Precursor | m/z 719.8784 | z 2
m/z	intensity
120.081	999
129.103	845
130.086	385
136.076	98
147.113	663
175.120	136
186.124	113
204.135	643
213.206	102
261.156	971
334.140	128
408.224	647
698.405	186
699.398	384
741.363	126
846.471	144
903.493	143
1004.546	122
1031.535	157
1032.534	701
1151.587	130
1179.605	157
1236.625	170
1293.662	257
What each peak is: 147.113: y1 +K; 204.135: y2 +G; 261.156: y3 +G; 408.224: y4 +F; 741.363: y7 +FGE; 698.405: b6; 1031.535: b9 +FGE; 129.103: y1-H2O; 130.086: y1-NH3; 186.124: y2-H2O; 334.140: int. FGE; 120.081: immonium F
Candidates:
* RSQNLVFGEFGGK [90%]
Mods: none
Calculated monoisotopic mass: 1437.7365 Da
Precursor mass error: +4.0 ppm
Bond coverage: 5 of 12

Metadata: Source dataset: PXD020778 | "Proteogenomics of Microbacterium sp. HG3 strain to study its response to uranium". The sample comes from Microbacterium sp. Sample conditions: strain: HG3. Proteolytic enzyme: trypsin. For these measurements the instrument was Q Exactive HF.